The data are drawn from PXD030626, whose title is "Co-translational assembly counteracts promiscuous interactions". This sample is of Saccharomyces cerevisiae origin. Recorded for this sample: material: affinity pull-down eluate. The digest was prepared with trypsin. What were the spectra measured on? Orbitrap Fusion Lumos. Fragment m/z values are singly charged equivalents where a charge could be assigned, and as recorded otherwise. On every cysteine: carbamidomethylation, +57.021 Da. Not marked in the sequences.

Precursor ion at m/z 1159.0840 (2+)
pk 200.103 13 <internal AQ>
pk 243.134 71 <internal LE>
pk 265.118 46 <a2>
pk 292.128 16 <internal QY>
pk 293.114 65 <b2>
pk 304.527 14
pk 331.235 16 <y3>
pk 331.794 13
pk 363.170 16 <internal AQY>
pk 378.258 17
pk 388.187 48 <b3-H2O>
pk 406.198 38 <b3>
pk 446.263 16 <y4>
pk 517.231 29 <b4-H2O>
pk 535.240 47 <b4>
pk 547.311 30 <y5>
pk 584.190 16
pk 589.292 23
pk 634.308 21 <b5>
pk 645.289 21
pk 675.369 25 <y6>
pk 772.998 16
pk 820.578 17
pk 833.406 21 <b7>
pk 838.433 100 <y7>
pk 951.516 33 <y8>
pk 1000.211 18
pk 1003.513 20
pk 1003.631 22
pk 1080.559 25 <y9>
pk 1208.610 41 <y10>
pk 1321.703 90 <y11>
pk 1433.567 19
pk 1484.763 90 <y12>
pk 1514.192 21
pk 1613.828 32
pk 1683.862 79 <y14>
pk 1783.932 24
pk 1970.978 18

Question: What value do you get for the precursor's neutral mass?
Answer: 2316.153 Da; that is (m/z − 1.00728) times 2.

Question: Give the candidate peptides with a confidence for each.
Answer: EYLEVAQYLQEIYQTDAIK
Posterior probability: 0.99
Next best: n/a

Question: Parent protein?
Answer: 26S proteasome regulatory subunit RPN5 (RPN5, Q12250), residues 233 to 251.

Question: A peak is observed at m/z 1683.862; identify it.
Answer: At m/z 1683.862 the ion is y14, which denotes the last 14 residues (AQYLQEIYQTDAIK), charge 1+.

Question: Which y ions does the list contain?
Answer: y3, y4, y5, y6, y7, y8, y9, y10, y11, y12 and y14.